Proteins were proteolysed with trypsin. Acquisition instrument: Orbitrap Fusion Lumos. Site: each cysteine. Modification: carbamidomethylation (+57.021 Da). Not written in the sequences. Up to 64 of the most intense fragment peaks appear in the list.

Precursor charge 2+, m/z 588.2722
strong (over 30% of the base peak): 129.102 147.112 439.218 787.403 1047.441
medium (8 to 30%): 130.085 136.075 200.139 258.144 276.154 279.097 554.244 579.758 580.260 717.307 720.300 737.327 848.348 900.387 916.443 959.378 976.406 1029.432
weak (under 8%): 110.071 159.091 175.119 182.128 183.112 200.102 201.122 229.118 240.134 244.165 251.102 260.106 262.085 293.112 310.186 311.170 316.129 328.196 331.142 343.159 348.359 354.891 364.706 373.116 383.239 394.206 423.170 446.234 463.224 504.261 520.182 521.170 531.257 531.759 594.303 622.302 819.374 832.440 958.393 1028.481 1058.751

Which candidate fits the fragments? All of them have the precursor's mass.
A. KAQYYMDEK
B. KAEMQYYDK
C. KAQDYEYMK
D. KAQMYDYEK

The answer is D.

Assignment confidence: secure, 99%
Ions assigned:
- 147.11: y1
- 276.15: y2
- 439.22: y3
- 554.24: y4
- 717.31: y5
- 848.35: y6
- 976.41: y7
- 1047.44: y8
- 200.14: b2
- 328.20: b3
- 622.30: b5
- 737.33: b6
- 900.39: b7
- 1029.43: b8
- 129.10: y1-H2O
- 130.09: y1-NH3
- 258.14: y2-H2O
- 958.39: y7-H2O
- 959.38: y7-NH3
- 182.13: b2-H2O
- 183.11: b2-NH3
- 310.19: b3-H2O
- 311.17: b3-NH3
- 720.30: b6-NH3
- 594.30: a5
- 579.76: prec-NH3^2
- 200.10: internal-AQ
- 251.10: internal-YD-CO
- 260.11: internal-QM
- 279.10: internal-YD
- 293.11: internal-YE
- 331.14: internal-AQM
- 423.17: internal-QMY
- 136.08: imm(Y)
- 580.26: prec-NH3^2+i